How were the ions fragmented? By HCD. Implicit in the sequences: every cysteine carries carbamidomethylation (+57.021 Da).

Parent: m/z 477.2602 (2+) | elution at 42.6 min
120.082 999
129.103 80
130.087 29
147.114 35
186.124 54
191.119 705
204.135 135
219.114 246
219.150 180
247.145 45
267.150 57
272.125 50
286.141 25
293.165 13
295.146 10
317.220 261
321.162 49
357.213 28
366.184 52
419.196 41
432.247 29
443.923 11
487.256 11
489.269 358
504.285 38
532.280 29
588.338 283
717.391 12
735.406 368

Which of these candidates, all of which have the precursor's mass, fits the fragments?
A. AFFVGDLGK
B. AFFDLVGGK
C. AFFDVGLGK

A, AFFVGDLGK. How many b and y ions match? 9 for A, 6 for B and 7 for C.

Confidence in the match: confident
Peak annotations: y1 147.114, y2 204.135, y3 317.220, y4 432.247, y5 489.269, y6 588.338, y7 735.406, b2 219.114, b3 366.184, y1-18 129.103, y1-17 130.087, y2-18 186.124, y7-18 717.391, a2 191.119, int. FV-28 219.150, int. FV 247.145, int. FF-28 267.150, int. VGD 272.125, int. GDL 286.141, int. FF 295.146, int. FVGD 419.196, immonium F 120.082